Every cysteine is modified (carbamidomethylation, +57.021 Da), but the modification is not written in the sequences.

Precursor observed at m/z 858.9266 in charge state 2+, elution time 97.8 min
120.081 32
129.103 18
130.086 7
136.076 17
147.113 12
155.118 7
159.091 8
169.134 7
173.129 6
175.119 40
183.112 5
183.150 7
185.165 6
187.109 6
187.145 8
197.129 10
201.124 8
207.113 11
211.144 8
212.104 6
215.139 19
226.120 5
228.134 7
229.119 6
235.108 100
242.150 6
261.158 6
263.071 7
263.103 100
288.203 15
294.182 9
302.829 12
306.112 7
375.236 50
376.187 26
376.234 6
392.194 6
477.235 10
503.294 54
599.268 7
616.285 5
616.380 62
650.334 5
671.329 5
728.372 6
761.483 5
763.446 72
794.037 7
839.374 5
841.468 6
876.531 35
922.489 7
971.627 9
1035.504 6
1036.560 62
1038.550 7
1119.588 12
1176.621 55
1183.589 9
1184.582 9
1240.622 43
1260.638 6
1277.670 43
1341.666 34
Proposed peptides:
* DFLTGM[Oxidation]CLFLQSLR	99%
Calculated monoisotopic mass: 1715.8375 Da
Backbone bonds with an ion: 12 of 13
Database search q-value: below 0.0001
Source protein: Mannose-1-phosphate guanylyltransferase catalytic subunit beta (Gmppb, Q8BTZ7)
Residues: 224-237
Order not fixed by the main ion series: D1-F2
Interpreted peaks: 120.081 imm(F) | 173.129 internal SL-CO | 175.119 y1 | 183.112 internal SL-H2O | 187.145 internal LT-CO | 197.129 internal LT-H2O | 201.124 internal SL | 215.139 internal LT | 235.108 a2 | 242.150 internal LQ | 261.158 internal FL | 263.103 b2 | 288.203 y2 | 306.112 internal TGM[Oxidation] | 375.236 y3 | 376.187 b3 | 477.235 b4 | 503.294 y4 | 616.380 y5 | 763.446 y6 | 876.531 y7 | 1036.560 y8 | 1176.621 y10-CH4SO | 1183.589 y9 | 1184.582 y9 M+1 | 1240.622 y10 | 1277.670 y11-CH4SO | 1341.666 y11

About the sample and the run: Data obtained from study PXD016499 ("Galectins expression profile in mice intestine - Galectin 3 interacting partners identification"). Derived from Mus musculus. Enzymatic digestion was performed using trypsin. The experiment used HCD for fragmentation.